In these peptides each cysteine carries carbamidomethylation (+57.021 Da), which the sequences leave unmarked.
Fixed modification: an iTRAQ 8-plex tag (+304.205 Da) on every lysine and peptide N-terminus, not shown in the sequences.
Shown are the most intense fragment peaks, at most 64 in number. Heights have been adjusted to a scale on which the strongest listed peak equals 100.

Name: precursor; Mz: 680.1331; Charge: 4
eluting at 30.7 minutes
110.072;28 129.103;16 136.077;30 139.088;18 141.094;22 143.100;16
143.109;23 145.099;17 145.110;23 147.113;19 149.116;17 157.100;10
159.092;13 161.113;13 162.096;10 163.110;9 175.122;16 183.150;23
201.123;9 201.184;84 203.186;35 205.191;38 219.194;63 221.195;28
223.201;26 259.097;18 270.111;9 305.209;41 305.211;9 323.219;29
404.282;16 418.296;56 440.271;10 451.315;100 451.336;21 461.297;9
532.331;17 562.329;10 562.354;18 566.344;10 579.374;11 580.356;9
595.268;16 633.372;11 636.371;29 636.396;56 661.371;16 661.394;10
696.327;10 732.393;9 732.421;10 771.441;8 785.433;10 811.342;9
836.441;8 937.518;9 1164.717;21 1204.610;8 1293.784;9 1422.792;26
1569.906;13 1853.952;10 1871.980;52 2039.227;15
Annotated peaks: 305.21 -> tag ion; 418.30 -> b1; 451.32 -> y1; 532.33 -> b2; 562.35 -> y2-NH3; 579.37 -> y2; 633.37 -> a3; 636.40 -> y3; 661.37 -> b3; 732.42 -> b4; 785.43 -> b8^2; 1164.72 -> b5; 1422.79 -> b7; 1853.95 -> b12-H2O; 1871.98 -> b12
Possible identities:
* LNEAKEEFTSGGPLGQK - 0.99
Modified residues: only the fixed ones; Matched intensity: 31%; Backbone bonds with an ion: 11 of 16; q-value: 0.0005; From protein: Platelet-activating factor acetylhydrolase IB subunit beta (PAFAH1B1, B0LSW3); Protein positions: 72-88; Species: Felis catus; Precursor neutral mass: 2716.503 Da; Residues whose order the peaks leave open: T9-G12, P13-L14

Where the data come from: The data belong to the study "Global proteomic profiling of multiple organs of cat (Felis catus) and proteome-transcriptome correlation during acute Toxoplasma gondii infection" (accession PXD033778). In terms of species, the sample is from Felis catus. Sample conditions: time: 7 days post-infection. The protein sample was treated with trypsin for digestion. MS used: TripleTOF 5600.